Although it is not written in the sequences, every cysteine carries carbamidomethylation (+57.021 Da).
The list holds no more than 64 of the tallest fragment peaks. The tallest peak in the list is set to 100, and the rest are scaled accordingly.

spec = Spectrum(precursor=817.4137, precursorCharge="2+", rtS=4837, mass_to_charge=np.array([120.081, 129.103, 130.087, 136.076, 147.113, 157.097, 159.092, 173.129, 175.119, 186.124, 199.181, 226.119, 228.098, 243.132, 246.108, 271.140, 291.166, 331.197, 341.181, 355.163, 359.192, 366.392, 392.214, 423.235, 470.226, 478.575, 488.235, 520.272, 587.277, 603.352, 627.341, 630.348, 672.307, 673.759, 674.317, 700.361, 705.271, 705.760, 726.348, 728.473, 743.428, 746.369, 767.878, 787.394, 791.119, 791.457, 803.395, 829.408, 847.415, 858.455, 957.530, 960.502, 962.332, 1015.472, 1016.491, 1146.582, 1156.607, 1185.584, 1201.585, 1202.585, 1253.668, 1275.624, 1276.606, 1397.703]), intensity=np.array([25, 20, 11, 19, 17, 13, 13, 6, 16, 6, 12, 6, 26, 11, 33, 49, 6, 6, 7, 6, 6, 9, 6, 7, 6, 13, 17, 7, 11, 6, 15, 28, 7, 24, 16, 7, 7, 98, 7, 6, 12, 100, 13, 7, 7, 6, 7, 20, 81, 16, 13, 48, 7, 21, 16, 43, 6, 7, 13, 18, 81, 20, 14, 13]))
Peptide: SSALQ[Deamidated]WLTPEQTSGK, probability 99%
Modifications: deamidation on Q5
Chemical formula: C71H112N18O26
Calculated mass: 1632.7995 Da
Intensity explained: 45%
Bond coverage: 10 of 14
Protein's organism: Homo sapiens
Precursor neutral mass: 1632.813 Da
Order not fixed by the main ion series: S1-A3, P9-E10, S13-G14
Fragment matches:
129.103,y1-H2O
130.087,y1-NH3
147.113,y1
159.092,imm. W
186.124,y2-H2O
228.098,b3-H2O
243.132,int. LQ[Deamidated]
246.108,b3
291.166,y3
331.197,a4
341.181,b4-H2O
355.163,int. PEQ
359.192,b4
392.214,y4
470.226,b5-H2O
488.235,b5
520.272,y5
674.317,b6
746.369,y7
787.394,b7
829.408,y8-H2O
847.415,y8
960.502,y9
1146.582,y10
1275.624,y11

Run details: organism=Homo sapiens. Sample conditions: run type: fraction series; strain: HEK293; material: cells; dose: 25 µg peptide; fraction: 03. Digestion: trypsin. Fragmentation used: HCD.